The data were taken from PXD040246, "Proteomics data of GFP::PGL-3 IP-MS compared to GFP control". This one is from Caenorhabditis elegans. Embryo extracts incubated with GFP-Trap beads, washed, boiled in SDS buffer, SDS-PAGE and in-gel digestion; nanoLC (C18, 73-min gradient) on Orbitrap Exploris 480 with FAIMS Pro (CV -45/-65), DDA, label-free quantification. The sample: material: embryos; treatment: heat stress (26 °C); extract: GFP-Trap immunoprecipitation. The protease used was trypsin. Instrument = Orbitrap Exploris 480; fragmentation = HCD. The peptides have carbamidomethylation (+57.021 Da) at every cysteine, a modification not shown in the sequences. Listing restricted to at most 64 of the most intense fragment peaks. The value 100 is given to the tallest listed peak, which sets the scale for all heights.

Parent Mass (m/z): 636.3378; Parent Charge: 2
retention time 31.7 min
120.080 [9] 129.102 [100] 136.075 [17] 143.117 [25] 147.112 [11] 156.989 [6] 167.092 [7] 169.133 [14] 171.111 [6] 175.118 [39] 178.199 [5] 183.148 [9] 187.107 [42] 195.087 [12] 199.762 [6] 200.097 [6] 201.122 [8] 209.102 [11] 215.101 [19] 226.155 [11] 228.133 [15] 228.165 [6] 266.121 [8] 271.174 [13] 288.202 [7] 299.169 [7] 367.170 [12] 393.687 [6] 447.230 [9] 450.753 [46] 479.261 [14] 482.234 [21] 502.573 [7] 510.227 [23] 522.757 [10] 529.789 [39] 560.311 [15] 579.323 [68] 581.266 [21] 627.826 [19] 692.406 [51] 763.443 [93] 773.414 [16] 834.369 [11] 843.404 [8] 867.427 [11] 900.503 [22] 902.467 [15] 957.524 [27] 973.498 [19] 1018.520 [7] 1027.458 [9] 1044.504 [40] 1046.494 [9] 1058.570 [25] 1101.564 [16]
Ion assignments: y1 175.118, a2 143.117, y9 973.498, prec-NH3^2 627.826, y11 1101.564, y7 773.414, y8 902.467, y5 560.311, b3 228.133, a4 271.174, y4 447.230, b4 299.169, b2 171.111
Interpretation: GIGAAENVLQSGR - 99%
Formula: C52H90N18O19 | Precursor mass error: -1.5 ppm | Intensity explained: 19% | Bond coverage: 8 of 12 | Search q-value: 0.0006 | Protein: C-type LECtin (clec-63, O45444) | Residues: 151-163 | Taxon: Caenorhabditis elegans | Measured neutral mass: 1270.661 Da | Order not shown by the fragments: G1-I2, N7-V8, Q10-G12